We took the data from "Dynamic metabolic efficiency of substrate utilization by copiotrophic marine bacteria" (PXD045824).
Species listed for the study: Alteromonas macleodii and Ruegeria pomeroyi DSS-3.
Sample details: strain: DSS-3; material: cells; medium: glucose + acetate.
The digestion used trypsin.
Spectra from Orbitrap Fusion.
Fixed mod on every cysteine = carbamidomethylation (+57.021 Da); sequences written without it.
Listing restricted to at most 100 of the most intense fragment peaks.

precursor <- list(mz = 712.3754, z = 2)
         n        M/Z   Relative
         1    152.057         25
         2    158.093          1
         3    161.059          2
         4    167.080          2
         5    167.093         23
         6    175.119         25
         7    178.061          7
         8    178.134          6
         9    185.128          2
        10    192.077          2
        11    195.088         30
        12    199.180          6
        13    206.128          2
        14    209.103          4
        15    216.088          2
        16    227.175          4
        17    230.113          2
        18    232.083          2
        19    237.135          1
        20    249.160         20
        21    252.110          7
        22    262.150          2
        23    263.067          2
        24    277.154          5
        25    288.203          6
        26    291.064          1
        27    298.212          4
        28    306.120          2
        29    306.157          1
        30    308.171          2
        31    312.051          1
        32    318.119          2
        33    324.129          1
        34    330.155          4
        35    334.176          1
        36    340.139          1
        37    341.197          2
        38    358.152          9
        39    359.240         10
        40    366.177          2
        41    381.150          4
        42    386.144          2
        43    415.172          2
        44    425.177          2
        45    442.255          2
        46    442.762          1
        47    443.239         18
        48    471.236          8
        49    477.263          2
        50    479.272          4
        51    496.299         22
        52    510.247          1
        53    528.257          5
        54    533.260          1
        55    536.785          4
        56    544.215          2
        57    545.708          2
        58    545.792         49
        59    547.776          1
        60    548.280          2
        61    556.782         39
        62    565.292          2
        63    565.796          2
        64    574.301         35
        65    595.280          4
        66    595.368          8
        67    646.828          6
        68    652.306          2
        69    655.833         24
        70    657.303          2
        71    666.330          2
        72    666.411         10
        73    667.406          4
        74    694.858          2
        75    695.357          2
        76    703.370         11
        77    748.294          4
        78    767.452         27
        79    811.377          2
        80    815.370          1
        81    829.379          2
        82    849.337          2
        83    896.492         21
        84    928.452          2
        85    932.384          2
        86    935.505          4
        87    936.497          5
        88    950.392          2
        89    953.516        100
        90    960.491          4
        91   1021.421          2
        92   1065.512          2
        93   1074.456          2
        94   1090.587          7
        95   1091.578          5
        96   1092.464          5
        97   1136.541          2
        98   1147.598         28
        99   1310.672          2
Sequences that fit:
1) IYGHGETAVHALR - 99%
Mods: none
Calculated mass: 1422.7368 Da
Bonds covered: 12 of 12
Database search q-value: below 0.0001
From protein: ABC transporter, ATP-binding protein (SPO1495, Q5LTB9)
Residues: 14-26
Protein's organism: Ruegeria pomeroyi
Stretches of unproven order: none
Assignments:
| m/z | ion |
|---|---|
| 175.119 | y1 +R |
| 288.203 | y2 +L |
| 359.240 | y3 +A |
| 496.299 | y4 +H |
| 595.368 | y5 +V |
| 666.411 | y6 +A |
| 767.452 | y7 +T |
| 896.492 | y8 +E |
| 953.516 | y9 +G |
| 477.263 | y9(2+) |
| 545.792 | y10(2+) +H |
| 1147.598 | y11 +G |
| 574.301 | y11(2+) |
| 1310.672 | y12 +Y |
| 655.833 | y12(2+) |
| 277.154 | b2 +IY |
| 334.176 | b3 +G |
| 471.236 | b4 +H |
| 528.257 | b5 +G |
| 657.303 | b6 +E |
| 829.379 | b8 +TA |
| 928.452 | b9 +V |
| 1065.512 | b10 +H |
| 533.260 | b10(2+) |
| 1136.541 | b11 +A |
| 158.093 | y1-17 |
| 479.272 | y4-17 |
| 935.505 | y9-18 |
| 936.497 | y9-17 |
| 536.785 | y10-18(2+) |
| 565.292 | y11-18(2+) |
| 646.828 | y12-18(2+) |
| 510.247 | b5-18 |
| 811.377 | b8-18 |
| 249.160 | a2 |
| 443.239 | a4 |
| 703.370 | precursor-18(2+) |
| 167.093 | GH-28 internal |
| 185.128 | AL internal |
| 195.088 | GH internal |
| 209.103 | HA internal |
| 237.135 | VH internal |
| 252.110 | GHG internal |
| 306.120 | HGE-18 internal |
| 308.171 | AVH internal |
| 324.129 | HGE internal |
| 358.152 | YGH internal |
| 381.150 | GHGE internal |
| 415.172 | YGHG internal |
| 425.177 | HGET internal |
| 565.796 | y11-18(2+) 13C |